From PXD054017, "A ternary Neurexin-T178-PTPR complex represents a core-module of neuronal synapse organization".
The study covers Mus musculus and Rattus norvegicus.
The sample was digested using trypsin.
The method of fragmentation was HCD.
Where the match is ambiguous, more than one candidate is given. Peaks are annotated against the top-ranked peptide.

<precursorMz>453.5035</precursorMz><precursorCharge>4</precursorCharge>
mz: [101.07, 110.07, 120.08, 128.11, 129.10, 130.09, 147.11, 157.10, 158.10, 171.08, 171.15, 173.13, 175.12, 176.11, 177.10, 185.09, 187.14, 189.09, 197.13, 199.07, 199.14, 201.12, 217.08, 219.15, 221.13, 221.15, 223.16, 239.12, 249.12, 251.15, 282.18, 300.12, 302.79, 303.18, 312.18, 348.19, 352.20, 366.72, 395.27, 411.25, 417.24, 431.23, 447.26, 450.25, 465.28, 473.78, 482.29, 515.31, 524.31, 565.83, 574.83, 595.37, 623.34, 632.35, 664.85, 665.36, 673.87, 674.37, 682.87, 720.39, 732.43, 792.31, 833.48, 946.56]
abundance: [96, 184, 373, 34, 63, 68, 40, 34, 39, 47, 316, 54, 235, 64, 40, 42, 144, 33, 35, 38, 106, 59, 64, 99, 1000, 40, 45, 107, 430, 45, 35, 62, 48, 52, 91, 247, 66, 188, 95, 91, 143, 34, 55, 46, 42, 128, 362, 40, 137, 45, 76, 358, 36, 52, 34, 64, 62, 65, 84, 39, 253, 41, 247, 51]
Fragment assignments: {"immonium H": 110.07, "immonium F": 120.08, "internal VV-28": 171.15, "internal VT-28": 173.13, "y1": 175.12, "internal TD-28": 189.09, "internal TD-18": 199.07, "internal VV": 199.14, "internal VT": 201.12, "internal TD": 217.08, "a2": 221.13, "internal HL-28": 223.16, "internal TH": 239.12, "b2": 249.12, "internal HL": 251.15, "y2": 312.18, "b3": 348.19, "internal LTH": 352.20, "y6^2": 366.72, "y3": 411.25, "y7^2": 417.24, "b4": 447.26, "y8^2": 473.78, "y4": 482.29, "y9-18^2": 515.31, "y9^2": 524.31, "y10-18^2": 565.83, "y10^2": 574.83, "y5": 595.37, "y11-18^2": 623.34, "y11^2": 632.35, "b12^2": 665.36, "y12-18^2": 673.87, "y12-18^2 M+1": 674.37, "y12^2": 682.87, "y6": 732.43, "y7": 833.48, "y8": 946.56}
Leading candidate: TFVVTDTTLTHLAVHR
Confidence: confident, 99%
Calculated mass: 1809.9737 Da | Share of listed intensity explained: 81% | Bond coverage: 14 of 15 | Precursor neutral mass: 1809.985 Da